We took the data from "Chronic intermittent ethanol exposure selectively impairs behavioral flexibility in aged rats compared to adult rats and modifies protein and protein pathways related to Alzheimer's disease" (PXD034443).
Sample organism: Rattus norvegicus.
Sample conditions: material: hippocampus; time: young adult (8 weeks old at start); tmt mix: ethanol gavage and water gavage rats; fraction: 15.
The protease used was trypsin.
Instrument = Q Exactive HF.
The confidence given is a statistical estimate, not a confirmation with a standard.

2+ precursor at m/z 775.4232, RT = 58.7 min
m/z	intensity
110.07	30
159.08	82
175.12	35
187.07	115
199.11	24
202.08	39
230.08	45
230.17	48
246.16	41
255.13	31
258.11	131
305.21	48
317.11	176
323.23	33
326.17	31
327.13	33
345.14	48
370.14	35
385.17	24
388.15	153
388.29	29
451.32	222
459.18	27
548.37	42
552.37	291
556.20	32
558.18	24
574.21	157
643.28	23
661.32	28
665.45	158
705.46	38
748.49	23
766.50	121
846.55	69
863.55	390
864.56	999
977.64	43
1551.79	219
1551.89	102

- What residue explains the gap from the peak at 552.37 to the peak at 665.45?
  The interval measures 113.08 and matches leucine or isoleucine (L/I), residue mass 113.08.

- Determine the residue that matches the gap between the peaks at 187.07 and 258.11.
  Gap 71.04: alanine (A), residue mass 71.04.

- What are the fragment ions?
  a2 159.08
b2 187.07
internal PT 199.11
internal SN 202.08
internal ND 230.08
b3 258.11
whole tag 305.21
internal SND 317.11
internal DIP 326.17
b4-H2O 327.13
b4 345.14
internal ASND 388.15
y1 451.32
b5 459.18
y2 552.37
b6-H2O 556.20
b6 574.21
y3 665.45
y4-H2O 748.49
y4 766.50
y5 863.55

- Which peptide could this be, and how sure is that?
  * DAASNDIPTLTK(+304.21)	0.99

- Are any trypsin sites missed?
  None present.

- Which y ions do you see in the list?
  y1, y2, y3, y4 and y5.

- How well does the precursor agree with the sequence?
  We calculate m/z 775.4233, so the error is -0.1 ppm.

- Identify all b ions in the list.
  b2, b3, b4, b5 and b6.